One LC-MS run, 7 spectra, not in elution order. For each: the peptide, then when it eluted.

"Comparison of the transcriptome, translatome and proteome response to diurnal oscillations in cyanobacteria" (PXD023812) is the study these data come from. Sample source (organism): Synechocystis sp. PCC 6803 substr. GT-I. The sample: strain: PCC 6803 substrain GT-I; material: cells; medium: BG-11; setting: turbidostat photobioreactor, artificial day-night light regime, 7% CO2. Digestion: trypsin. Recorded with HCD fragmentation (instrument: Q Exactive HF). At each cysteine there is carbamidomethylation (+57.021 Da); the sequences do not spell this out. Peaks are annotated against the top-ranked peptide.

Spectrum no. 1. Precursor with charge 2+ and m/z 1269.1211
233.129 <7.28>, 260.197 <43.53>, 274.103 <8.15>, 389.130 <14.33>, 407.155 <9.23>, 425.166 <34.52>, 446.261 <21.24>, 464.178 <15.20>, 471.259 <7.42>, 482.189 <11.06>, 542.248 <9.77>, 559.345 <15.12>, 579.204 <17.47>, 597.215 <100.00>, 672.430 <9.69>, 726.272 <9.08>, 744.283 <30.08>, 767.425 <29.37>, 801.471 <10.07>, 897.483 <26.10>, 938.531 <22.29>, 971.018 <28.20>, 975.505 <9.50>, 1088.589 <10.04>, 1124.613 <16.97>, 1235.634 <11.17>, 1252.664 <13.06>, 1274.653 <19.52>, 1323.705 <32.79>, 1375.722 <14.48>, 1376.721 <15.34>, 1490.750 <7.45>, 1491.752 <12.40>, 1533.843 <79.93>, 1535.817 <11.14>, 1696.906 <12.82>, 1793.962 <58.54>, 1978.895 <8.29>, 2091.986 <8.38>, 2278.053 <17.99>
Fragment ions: 260.20 [y(2)]; 446.26 [y(4)]; 559.35 [y(5)]; 672.43 [y(6)]; 801.47 [y(7)]; 938.53 [y(8)]; 1124.61 [y(9)]; 1252.66 [y(10)]; 1323.71 [y(11)]; 1533.84 [y(13)]; 767.43 [y(13)++]; 1696.91 [y(14)]; 1793.96 [y(15)]; 897.48 [y(15)++]; 971.02 [y(16)++]; 425.17 [b(4)]; 482.19 [b(5)]; 597.22 [b(6)]; 744.28 [b(7)]; 1978.90 [b(17)]; 2091.99 [b(18)]; 2278.05 [b(20)]; 1235.63 [y(10)-NH3]; 407.16 [b(4)-H2O]; 464.18 [b(5)-H2O]; 579.20 [b(6)-H2O]; 726.27 [b(7)-H2O]; 274.10 [DTG internal]; 389.13 [DTGD internal]; 471.26 [PYPI internal]
Peptide call: [Gln->pyro-Glu]-QPDTGDFPYPIAQWHEIIADIK [near certain, 99%]
RT (min): 72.5

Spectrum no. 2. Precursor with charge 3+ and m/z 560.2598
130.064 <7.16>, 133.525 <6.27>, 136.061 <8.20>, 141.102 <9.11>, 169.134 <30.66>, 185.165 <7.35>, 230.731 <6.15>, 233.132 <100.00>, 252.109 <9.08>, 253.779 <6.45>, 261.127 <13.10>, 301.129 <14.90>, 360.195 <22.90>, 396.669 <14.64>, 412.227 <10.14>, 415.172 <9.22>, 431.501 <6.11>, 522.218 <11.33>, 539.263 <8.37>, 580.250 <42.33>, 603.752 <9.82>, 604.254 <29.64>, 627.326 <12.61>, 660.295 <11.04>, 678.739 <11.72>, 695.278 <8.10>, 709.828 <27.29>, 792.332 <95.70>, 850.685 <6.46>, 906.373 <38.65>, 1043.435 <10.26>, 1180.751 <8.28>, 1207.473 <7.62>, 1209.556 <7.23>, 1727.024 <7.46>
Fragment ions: 580.25 [y(5)]; 695.28 [y(6)]; 792.33 [y(7)]; 396.67 [y(7)++]; 906.37 [y(8)]; 1043.44 [y(9)]; 522.22 [y(9)++]; 603.75 [y(10)++]; 660.30 [y(11)++]; 709.83 [y(12)++]; 261.13 [b(2)]; 360.20 [b(3)]; 233.13 [a(2)]; 252.11 [HN internal]; 301.13 [YH internal]; 415.17 [YHN internal]
Peptide call: M[Oxidation]IVIYHNPDCGTSR [near certain, 99%]
RT (min): 27.0

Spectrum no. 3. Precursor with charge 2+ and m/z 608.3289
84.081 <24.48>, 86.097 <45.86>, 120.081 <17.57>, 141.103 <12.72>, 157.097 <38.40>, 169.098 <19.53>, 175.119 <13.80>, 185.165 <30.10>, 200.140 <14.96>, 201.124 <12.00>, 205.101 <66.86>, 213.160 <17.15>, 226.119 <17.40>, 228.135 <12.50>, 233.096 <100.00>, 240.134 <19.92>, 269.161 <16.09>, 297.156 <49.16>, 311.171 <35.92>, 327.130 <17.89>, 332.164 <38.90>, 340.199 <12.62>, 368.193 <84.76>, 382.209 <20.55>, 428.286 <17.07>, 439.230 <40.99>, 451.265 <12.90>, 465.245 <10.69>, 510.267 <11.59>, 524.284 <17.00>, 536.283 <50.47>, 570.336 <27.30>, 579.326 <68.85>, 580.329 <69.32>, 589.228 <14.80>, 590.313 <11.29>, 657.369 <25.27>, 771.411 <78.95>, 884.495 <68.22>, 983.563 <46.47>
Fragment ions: 175.12 [y(1)]; 570.34 [y(5)]; 657.37 [y(6)]; 771.41 [y(7)]; 884.50 [y(8)]; 983.56 [y(9)]; 233.10 [b(2)]; 332.16 [b(3)]; 205.10 [a(2)]; 86.10 [immonium L/I]
Peptide call: TMVINSPQGLR [near certain, 99%]
RT (min): 34.3

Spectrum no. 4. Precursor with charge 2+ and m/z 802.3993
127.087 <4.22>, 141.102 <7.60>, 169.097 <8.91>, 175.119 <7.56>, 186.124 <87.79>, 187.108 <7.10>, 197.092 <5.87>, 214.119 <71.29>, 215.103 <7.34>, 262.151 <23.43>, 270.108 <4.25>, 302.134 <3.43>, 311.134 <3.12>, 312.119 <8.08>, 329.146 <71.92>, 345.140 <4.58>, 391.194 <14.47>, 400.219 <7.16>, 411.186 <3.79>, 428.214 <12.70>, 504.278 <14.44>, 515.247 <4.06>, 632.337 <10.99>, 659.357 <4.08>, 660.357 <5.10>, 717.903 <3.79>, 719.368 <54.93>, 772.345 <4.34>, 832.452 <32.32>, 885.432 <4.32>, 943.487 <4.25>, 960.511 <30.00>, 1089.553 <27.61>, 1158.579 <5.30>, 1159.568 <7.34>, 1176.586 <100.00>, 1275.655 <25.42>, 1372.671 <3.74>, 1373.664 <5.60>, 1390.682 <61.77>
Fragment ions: 175.12 [y(1)]; 262.15 [y(2)]; 391.19 [y(3)]; 504.28 [y(4)]; 632.34 [y(5)]; 719.37 [y(6)]; 832.45 [y(7)]; 960.51 [y(8)]; 1089.55 [y(9)]; 1176.59 [y(10)]; 1275.66 [y(11)]; 1390.68 [y(12)]; 214.12 [b(2)]; 329.15 [b(3)]; 428.21 [b(4)]; 515.25 [b(5)]; 772.35 [b(7)]; 885.43 [b(8)]; 943.49 [y(8)-NH3]; 1158.58 [y(10)-H2O]; 1159.57 [y(10)-NH3]; 1372.67 [y(12)-H2O]; 1373.66 [y(12)-NH3]; 197.09 [b(2)-NH3]; 311.13 [b(3)-H2O]; 312.12 [b(3)-NH3]; 411.19 [b(4)-NH3]; 186.12 [a(2)]; 400.22 [a(4)]; 169.10 [VS-H2O internal]; 187.11 [VS internal]; 215.10 [VD internal]; 302.13 [DVS internal]; 345.14 [SEQ internal]
Peptide call: NVDVSEQLSQLESR [near certain, 99%]
RT (min): 44.0

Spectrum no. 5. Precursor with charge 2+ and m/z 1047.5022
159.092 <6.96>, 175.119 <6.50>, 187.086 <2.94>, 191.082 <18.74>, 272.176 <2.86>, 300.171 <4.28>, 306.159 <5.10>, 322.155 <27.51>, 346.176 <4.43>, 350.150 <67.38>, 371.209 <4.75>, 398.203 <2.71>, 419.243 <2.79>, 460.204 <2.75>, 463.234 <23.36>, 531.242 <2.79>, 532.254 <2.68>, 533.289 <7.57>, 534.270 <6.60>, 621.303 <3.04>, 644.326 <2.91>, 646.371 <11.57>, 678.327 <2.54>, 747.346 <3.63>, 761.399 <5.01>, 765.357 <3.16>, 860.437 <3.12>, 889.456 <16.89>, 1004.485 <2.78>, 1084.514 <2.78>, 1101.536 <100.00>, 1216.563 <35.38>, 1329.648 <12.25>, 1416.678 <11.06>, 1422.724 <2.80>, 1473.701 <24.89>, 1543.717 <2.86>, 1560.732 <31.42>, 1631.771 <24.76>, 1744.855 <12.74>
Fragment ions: 175.12 [y(1)]; 306.16 [y(2)]; 419.24 [y(3)]; 533.29 [y(4)]; 646.37 [y(5)]; 761.40 [y(6)]; 889.46 [y(7)]; 1004.49 [y(8)]; 1101.54 [y(9)]; 1216.56 [y(10)]; 1329.65 [y(11)]; 1416.68 [y(12)]; 1473.70 [y(13)]; 1560.73 [y(14)]; 1631.77 [y(15)]; 1744.86 [y(16)]; 350.15 [b(2)]; 463.23 [b(3)]; 534.27 [b(4)]; 621.30 [b(5)]; 678.33 [b(6)]; 765.36 [b(7)]; 1084.51 [y(9)-NH3]; 747.35 [b(7)-H2O]; 860.44 [b(8)-H2O]; 1543.72 [b(14)-H2O]; 322.16 [a(2)]; 272.18 [WL-CO internal]; 300.17 [WL internal]; 371.21 [WLA internal]; 159.09 [immonium W]
Peptide call: YWLASGSIDPDQDINLMR [near certain, 99%]
RT (min): 57.9

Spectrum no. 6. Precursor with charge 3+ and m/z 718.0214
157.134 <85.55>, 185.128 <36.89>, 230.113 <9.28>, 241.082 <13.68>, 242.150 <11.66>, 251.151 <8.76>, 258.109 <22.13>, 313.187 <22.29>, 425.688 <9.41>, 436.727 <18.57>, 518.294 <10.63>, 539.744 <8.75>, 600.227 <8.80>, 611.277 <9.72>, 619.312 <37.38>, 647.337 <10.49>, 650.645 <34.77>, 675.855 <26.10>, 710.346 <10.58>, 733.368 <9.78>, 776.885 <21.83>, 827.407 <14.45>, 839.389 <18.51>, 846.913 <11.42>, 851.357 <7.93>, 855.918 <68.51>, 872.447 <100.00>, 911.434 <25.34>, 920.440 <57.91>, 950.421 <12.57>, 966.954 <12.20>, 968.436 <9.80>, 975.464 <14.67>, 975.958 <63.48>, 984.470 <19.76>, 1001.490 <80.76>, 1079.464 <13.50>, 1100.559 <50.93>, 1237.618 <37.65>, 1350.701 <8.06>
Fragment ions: 518.29 [y(4)]; 647.34 [y(5)]; 872.45 [y(7)]; 436.73 [y(7)++]; 1001.49 [y(8)]; 1100.56 [y(9)]; 1237.62 [y(10)]; 619.31 [y(10)++]; 1350.70 [y(11)]; 675.86 [y(11)++]; 733.37 [y(12)++]; 776.89 [y(13)++]; 827.41 [y(14)++]; 855.92 [y(15)++]; 920.44 [y(16)++]; 984.47 [y(17)++]; 185.13 [b(2)]; 313.19 [b(3)]; 846.91 [y(15)-H2O++]; 911.43 [y(16)-H2O++]; 975.46 [y(17)-H2O++]; 975.96 [y(17)-NH3++]; 157.13 [a(2)]; 230.11 [QE-CO internal]; 242.15 [LQ internal]; 251.15 [IH internal]; 258.11 [QE internal]
Peptide call: ALQEGTSDIHVEPQEETLR [near certain, 99%]
RT (min): 32.8

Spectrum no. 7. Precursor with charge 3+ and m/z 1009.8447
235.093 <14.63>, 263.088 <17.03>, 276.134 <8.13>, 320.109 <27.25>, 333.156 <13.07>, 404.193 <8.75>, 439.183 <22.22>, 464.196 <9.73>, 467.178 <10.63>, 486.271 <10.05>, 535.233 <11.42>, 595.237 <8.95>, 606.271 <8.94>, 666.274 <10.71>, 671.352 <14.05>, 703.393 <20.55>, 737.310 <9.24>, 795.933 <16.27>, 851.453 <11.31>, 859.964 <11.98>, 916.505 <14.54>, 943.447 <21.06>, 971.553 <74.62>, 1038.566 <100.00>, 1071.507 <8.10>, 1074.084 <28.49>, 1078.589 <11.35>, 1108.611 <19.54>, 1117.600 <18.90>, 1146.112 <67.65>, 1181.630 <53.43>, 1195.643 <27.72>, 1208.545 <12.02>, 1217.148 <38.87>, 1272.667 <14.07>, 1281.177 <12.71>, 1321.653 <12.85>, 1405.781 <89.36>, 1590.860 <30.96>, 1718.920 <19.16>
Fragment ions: 971.55 [y(9)]; 1108.61 [y(10)]; 1195.64 [y(11)]; 1405.78 [y(13)]; 703.39 [y(13)++]; 1590.86 [y(15)]; 795.93 [y(15)++]; 1718.92 [y(16)]; 859.96 [y(16)++]; 916.51 [y(17)++]; 1038.57 [y(19)++]; 1074.08 [y(20)++]; 1117.60 [y(21)++]; 1146.11 [y(22)++]; 1181.63 [y(23)++]; 1217.15 [y(24)++]; 1281.18 [y(25)++]; 263.09 [b(2)]; 320.11 [b(3)]; 467.18 [b(4)]; 595.24 [b(5)]; 666.27 [b(6)]; 737.31 [b(7)]; 851.45 [y(16)-NH3++]; 1272.67 [y(25)-NH3++]; 235.09 [a(2)]; 439.18 [a(4)]; 276.13 [FQ internal]; 333.16 [GFQ internal]; 404.19 [GFQA internal]; 464.20 [MGFQ internal]; 486.27 [PFIQ internal]; 671.35 [PFIQGQ internal]
Peptide call: MMGFQAAGSAPFIQGQPISHPETLATAIR [near certain, 99%]
RT (min): 53.0